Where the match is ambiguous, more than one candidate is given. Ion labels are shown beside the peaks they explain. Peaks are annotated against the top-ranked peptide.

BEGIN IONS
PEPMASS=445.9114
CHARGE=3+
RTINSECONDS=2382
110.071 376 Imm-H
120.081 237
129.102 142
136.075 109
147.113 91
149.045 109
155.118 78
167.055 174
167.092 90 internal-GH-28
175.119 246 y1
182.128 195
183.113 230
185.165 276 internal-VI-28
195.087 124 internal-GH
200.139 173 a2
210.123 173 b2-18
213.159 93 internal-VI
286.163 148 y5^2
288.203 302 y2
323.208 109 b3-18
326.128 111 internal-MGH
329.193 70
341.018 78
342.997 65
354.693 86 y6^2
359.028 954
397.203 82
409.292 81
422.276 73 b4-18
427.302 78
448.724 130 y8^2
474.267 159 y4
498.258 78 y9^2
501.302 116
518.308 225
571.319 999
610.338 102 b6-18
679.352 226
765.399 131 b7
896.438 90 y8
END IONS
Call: QVIVMGHPGEIR
Certainty: 0.99
Error: -0.4 ppm; Explained intensity: 41%; Backbone bonds with an ion: 7 of 11; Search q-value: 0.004; Precursor neutral mass: 1334.712 Da; Termini: one end was not made by the enzyme; Residues whose order the peaks leave open: Q1-I3, M5-G6, G9-E10

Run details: The study asks whether two mirusvirus-like genomic elements in the marine protist Aurantiochytrium limacinum, an episome (AurliV-1) and a chromosomal integrant (AurliV-2), are expressed and produce virions. Proteomes of cells grown in standard medium and under starvation were compared by label-free DDA and DIA LC-MS/MS to detect and quantify viral proteins. Sample conditions: organism: Aurantiochytrium limacinum; strain: ATCC MYA-1381. Enzymatic digestion was performed using trypsin. MS/MS on Orbitrap Fusion Lumos, fragmentation by HCD.